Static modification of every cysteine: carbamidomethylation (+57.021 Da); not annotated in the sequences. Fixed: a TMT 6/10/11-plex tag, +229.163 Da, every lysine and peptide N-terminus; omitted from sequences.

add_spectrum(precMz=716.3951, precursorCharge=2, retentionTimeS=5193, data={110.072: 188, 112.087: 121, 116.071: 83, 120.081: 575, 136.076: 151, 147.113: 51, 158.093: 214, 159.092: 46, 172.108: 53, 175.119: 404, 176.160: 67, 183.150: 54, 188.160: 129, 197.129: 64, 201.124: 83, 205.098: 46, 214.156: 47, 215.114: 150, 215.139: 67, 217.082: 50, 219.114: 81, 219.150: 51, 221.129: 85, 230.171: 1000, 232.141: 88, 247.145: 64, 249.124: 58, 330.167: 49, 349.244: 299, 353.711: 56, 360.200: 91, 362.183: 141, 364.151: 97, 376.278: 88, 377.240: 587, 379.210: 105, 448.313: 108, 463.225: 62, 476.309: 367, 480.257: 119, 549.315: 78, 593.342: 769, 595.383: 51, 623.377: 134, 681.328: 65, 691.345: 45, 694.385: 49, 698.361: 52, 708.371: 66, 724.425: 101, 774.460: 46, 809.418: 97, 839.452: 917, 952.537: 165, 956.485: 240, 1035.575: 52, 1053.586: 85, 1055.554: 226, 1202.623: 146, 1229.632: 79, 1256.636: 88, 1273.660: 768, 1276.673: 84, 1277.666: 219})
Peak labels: 230.171 cleaved tag, 839.452 b5+, 593.342 y5+, 377.240 b1+, 120.081 imm F, 175.119 y1+, 476.309 b2+, 349.244 a1+, 956.485 y8+, 1055.554 y9+, 158.093 y1-NH3+, 952.537 b6+, 215.114 y2-NH3+, 362.183 y3-NH3+, 623.377 b3+, 112.087 imm R-NH3, 480.257 y4+, 448.313 a2+, 379.210 y3+, 724.425 b4+, 364.151 int FTD, 809.418 y7+, 232.141 y2+, 221.129 int FT-CO, 1053.586 b7+, 215.139 int IT, 708.371 y6+, 197.129 int IT-H2O, 247.145 int VF, 249.124 int FT, 1035.575 b7-H2O+, 219.150 int VF-CO, 595.383 a3+, 217.082 int TD, 330.167 int TDI, 205.098 int FG, 691.345 y6-NH3+
ID: FVFTDITFGR [0.99]
Formula: C66[13C]4H103N14[15N]O17
Monoisotopic mass: 1430.7761 Da
Error: -0.3 ppm
Share of listed intensity explained: 72%
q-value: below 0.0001
Observed mass: 1430.776 Da
Order taken from the database: none

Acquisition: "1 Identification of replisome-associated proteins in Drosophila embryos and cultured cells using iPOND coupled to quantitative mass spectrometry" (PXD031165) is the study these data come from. The specimen is from Drosophila melanogaster. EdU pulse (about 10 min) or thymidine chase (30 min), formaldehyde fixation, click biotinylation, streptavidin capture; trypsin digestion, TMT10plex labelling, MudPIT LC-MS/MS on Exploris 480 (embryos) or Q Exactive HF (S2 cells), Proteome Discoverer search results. Sample details: extract: iPOND streptavidin pull-down of EdU-labelled nascent chromatin; multiplexed conditions: EdU pulse and thymidine chase replicates. The protein sample was treated with trypsin for digestion. Spectra were acquired by HCD fragmentation.